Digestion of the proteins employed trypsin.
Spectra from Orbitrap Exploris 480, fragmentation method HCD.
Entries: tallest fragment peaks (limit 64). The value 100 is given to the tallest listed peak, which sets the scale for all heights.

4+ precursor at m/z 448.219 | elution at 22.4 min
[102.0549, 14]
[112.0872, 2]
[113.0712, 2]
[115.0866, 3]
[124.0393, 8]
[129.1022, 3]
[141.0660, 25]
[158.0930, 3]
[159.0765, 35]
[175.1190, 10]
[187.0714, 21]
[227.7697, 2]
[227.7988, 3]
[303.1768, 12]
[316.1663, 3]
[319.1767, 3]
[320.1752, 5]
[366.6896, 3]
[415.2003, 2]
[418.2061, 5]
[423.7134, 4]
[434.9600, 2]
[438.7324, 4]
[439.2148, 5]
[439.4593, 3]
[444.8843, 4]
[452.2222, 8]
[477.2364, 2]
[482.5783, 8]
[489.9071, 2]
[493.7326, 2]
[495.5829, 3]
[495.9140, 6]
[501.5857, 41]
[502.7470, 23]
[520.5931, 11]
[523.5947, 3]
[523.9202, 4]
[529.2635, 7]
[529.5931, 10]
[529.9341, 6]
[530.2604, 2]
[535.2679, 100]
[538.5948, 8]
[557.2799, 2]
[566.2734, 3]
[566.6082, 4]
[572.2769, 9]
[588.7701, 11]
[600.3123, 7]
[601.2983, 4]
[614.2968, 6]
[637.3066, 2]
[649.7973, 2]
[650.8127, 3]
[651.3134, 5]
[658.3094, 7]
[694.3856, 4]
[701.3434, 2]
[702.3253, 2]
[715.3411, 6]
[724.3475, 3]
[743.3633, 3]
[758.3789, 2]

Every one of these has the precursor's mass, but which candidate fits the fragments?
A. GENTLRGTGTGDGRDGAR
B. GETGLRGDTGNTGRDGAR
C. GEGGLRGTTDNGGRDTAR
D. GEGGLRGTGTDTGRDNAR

GETGLRGDTGNTGRDGAR, choice B. Matched ions (b and y): 6 for A, 14 for B, 5 for C and 6 for D.

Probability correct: 99%
Assigned peaks: 535.2679 [y16(3+)]; 501.5857 [y15(3+)]; 159.0765 [a2]; 502.7470 [y10(2+)]; 187.0714 [b2]; 102.0549 [Imm-E]; 303.1768 [y3]; 588.7701 [y12(2+)]; 175.1190 [y1]; 452.2222 [y9(2+)]; 482.5783 [y14(3+)]; 658.3094 [y13-NH3(2+)]; 715.3411 [y7-NH3]; 614.2968 [y6-NH3]; 418.2061 [y4]; 423.7134 [y8(2+)]; 444.8843 [y13(3+)]; 743.3633 [y15-NH3(2+)]; 158.0930 [y1-NH3]; 366.6896 [y7(2+)]; 316.1663 [y6(2+)]; 112.0872 [Imm-R-NH3]; 557.2799 [y5-NH3]; 415.2003 [y8-NH3(2+)]